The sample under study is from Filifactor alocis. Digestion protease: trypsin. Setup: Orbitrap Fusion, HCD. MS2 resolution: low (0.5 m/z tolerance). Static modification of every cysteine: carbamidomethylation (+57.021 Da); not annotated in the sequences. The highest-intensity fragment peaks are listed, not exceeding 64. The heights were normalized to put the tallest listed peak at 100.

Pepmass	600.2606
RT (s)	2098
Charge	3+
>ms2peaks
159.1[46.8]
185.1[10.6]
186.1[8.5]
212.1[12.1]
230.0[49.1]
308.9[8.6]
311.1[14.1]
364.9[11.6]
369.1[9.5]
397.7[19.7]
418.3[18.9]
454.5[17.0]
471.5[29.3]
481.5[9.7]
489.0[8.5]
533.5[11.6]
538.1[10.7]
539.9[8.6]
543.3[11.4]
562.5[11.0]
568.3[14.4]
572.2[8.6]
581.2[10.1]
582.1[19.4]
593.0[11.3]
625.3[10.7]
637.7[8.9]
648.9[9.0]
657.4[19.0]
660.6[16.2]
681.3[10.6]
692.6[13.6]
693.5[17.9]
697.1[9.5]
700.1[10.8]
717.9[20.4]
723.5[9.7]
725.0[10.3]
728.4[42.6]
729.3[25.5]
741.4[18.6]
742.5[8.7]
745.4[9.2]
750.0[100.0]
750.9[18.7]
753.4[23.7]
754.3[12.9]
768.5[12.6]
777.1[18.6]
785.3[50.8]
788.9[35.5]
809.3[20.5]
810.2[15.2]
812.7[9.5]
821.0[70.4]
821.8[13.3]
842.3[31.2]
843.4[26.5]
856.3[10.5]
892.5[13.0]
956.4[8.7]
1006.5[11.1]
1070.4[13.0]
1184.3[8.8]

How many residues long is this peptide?
A total of 16 residues.

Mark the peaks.
b2 at 159.1, b3-18 at 212.1, b3 at 230.0, y3 at 418.3, y4 at 533.5, y9(2+) at 593.0, y10(2+) at 657.4, y12(2+) at 750.0, y13(2+) at 785.3, y6 at 809.3, y14(2+) at 821.0, y15(2+) at 856.3, y7 at 956.4, y8 at 1070.4, y9 at 1184.3

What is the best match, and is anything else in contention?
SAAANAENNFEM[Oxidation]DRDK - 99%

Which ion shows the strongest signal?
The annotation at m/z 750.0 is y12(2+), which stands for the last 12 residues (NAENNFEMDRDK), charge 2+.

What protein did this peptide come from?
Large ribosomal subunit protein uL22 (rplV, D6GQ67), residues 57 to 72.

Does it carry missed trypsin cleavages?
1, C-terminal to R14.

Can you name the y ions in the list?
y3, y4, y6, y7, y8, y9, y10, y12, y13, y14 and y15.